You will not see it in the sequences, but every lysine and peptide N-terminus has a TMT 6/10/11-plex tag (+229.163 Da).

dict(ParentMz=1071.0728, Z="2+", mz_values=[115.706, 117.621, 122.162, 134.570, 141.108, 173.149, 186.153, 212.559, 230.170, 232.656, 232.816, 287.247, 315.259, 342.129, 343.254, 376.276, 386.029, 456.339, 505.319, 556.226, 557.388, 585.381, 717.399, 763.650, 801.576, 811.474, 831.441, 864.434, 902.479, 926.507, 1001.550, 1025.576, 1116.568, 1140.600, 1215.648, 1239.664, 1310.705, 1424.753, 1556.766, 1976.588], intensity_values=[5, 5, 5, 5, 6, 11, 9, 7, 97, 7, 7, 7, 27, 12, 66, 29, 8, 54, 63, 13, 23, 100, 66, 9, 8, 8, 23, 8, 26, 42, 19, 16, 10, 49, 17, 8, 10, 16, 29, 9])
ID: LLEPEDVDVANPDEK (high)
Mods: only the fixed ones; Chemical formula: C88[13C]8H155N19[15N]2O33; Precursor error: +0.2 ppm; Intensity explained: 88%; Bonds covered: 12 of 14; Protein match: Nesprin-2 (SYNE2, A0A8C0PFU1); Observed mass: 2140.131 Da
Labelled peaks:
- 376.276: y1
- 505.319: y2
- 717.399: y4
- 831.441: y5
- 902.479: y6
- 1001.550: y7
- 1116.568: y8
- 1215.648: y9
- 1556.766: y12
- 343.254: b1
- 456.339: b2
- 585.381: b3
- 811.474: b5
- 926.507: b6
- 1025.576: b7
- 1140.600: b8
- 1239.664: b9
- 1310.705: b10
- 1424.753: b11
- 315.259: a1
- 557.388: a3
- 342.129: int(PED)
- 556.226: int(PEDVD)
- 230.170: intact tag

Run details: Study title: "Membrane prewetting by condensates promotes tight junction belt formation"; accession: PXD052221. The sample derives from Canis lupus familiaris. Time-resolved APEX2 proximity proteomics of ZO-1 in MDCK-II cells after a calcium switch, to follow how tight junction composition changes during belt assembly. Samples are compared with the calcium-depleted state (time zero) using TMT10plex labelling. The sample: strain: MDCK-II. For digestion, trypsin was used. The mass spectrometer was Orbitrap Fusion Lumos.